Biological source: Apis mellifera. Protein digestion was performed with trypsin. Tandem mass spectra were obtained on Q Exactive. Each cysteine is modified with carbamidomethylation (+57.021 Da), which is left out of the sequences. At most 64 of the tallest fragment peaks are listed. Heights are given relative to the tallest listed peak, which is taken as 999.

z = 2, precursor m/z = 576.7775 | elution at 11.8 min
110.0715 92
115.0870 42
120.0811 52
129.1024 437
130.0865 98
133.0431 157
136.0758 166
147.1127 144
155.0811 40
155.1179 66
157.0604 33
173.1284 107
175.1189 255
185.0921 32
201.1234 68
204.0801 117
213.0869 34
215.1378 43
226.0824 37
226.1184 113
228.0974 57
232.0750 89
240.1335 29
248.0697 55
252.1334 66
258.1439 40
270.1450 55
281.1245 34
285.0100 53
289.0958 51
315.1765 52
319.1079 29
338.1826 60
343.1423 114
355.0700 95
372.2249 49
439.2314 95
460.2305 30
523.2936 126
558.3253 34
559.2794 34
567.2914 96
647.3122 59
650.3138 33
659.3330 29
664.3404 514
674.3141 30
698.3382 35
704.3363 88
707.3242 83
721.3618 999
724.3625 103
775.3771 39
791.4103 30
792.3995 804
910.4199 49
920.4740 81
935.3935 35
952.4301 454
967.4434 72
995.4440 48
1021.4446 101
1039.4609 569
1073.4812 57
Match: ISCAGPQTYR
How sure: confident
Molecular formula: C48H77N15O16S
Monoisotopic mass: 1151.5393 Da
Precursor mass error: +1.0 ppm
Cleavages seen: 9 of 9
From protein: Zinc finger RNA-binding protein isoform X1 (552046, A0A7M7GMW9)
Position in protein: 261-270
Measured neutral mass: 1151.540 Da
Residues the ladder does not order: none
Annotation:
110.0715 92 ?
115.0870 42 ?
120.0811 52 ?
129.1024 437 ?
130.0865 98 ?
133.0431 157 C(cam) immonium
136.0758 166 Y immonium
147.1127 144 ?
155.0811 40 int. GP
155.1179 66 ?
157.0604 33 ?
173.1284 107 a2
175.1189 255 y1
185.0921 32 ?
201.1234 68 b2
204.0801 117 int. CA-CO
213.0869 34 ?
215.1378 43 ?
226.0824 37 ?
226.1184 113 int. PQ
228.0974 57 ?
232.0750 89 int. CA
240.1335 29 ?
248.0697 55 int. SC
252.1334 66 ?
258.1439 40 ?
270.1450 55 ?
281.1245 34 ?
285.0100 53 ?
289.0958 51 int. CAG
315.1765 52 ?
319.1079 29 int. SCA
338.1826 60 y2
343.1423 114 b3-H2O
355.0700 95 ?
372.2249 49 ?
439.2314 95 y3
460.2305 30 ?
523.2936 126 ?
558.3253 34 ?
559.2794 34 ?
567.2914 96 y4
647.3122 59 y5-NH3
650.3138 33 ?
659.3330 29 ?
664.3404 514 y5
674.3141 30 ?
698.3382 35 ?
704.3363 88 y6-NH3
707.3242 83 ?
721.3618 999 y6
724.3625 103 ?
775.3771 39 y7-NH3
791.4103 30 ?
792.3995 804 y7
910.4199 49 ?
920.4740 81 ?
935.3935 35 ?
952.4301 454 y8
967.4434 72 ?
995.4440 48 ?
1021.4446 101 y9-H2O
1039.4609 569 y9
1073.4812 57 ?